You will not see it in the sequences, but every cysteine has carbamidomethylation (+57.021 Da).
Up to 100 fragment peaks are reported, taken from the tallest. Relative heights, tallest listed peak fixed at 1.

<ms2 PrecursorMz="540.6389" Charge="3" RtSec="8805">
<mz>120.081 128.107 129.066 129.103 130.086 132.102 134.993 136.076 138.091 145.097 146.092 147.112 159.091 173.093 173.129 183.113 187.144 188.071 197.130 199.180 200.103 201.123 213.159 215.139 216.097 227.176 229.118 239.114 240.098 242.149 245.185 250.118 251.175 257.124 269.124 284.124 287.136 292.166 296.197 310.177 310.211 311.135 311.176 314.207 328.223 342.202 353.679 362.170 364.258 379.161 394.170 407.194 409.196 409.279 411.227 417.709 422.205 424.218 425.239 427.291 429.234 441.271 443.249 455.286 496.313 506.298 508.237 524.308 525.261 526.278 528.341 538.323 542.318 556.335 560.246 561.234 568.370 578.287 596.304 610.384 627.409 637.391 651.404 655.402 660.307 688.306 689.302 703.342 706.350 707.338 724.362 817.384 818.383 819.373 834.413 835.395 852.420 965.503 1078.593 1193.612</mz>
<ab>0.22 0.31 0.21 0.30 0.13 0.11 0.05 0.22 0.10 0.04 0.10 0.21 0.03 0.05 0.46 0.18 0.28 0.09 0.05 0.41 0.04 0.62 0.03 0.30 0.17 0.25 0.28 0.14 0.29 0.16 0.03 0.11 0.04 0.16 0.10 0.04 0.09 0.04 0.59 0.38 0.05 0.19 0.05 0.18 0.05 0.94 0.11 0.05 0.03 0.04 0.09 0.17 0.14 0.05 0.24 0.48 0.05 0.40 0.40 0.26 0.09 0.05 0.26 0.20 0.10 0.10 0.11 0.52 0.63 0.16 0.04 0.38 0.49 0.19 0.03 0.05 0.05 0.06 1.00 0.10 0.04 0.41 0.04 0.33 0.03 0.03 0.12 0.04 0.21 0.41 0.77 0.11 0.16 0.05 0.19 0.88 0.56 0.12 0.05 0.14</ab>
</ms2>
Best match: VTILDLIQQATNYK
Reliability: 99%
Calculated monoisotopic mass: 1618.8930 Da
Error: +1.1 ppm
Share of listed intensity explained: 75%
Cleavages seen: 12 of 13
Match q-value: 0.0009
Protein match: Ribosomal protein eL8/eL30/eS12/Gadd45 domain-containing protein (NEMVEDRAFT_v1g170685, A7SHG4)
Position in protein: 20-33
Measured neutral mass: 1618.895 Da
Order not fixed by the main ion series: V1-T2
Peak annotations:
129.103	y1-H2O
130.086	y1-NH3
136.076	Imm-Y
145.097	int(AT-CO)
147.112	y1
173.093	int(AT)
173.129	a2
183.113	b2-H2O
187.144	int(TI-CO)
197.130	int(TI-H2O)
199.180	int(IL-CO)
200.103	int(QA)
201.123	b2
215.139	int(TI)
216.097	int(TN)
227.176	int(IL)
229.118	int(LD)
242.149	int(IQ)
257.124	int(QQ)
269.124	int(ATN-H2O)
287.136	int(ATN)
292.166	y2-H2O
296.197	b3-H2O
310.177	y2
310.211	int(TIL-H2O)
314.207	b3
328.223	int(TIL)
342.202	int(ILD)
353.679	y6-H2O²⁺
379.161	int(TNY)
407.194	y3-NH3
409.279	b4-H2O
417.709	y7-H2O²⁺
424.218	y3
427.291	b4
443.249	int(TILD)
455.286	int(ILDL)
508.237	y4-NH3
524.308	b5-H2O
525.261	y4
542.318	b5
578.287	y5-H2O
596.304	y5
627.409	a6
637.391	b6-H2O
655.402	b6
706.350	y6-H2O
707.338	y6-NH3
724.362	y6
834.413	y7-H2O
835.395	y7-NH3
852.420	y7
965.503	y8
1078.593	y9
1193.612	y10

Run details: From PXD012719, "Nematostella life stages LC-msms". Biological source: Nematostella vectensis. Digestion was done with trypsin. The peptide ions were fragmented by HCD; the mass spectrometer was Q Exactive.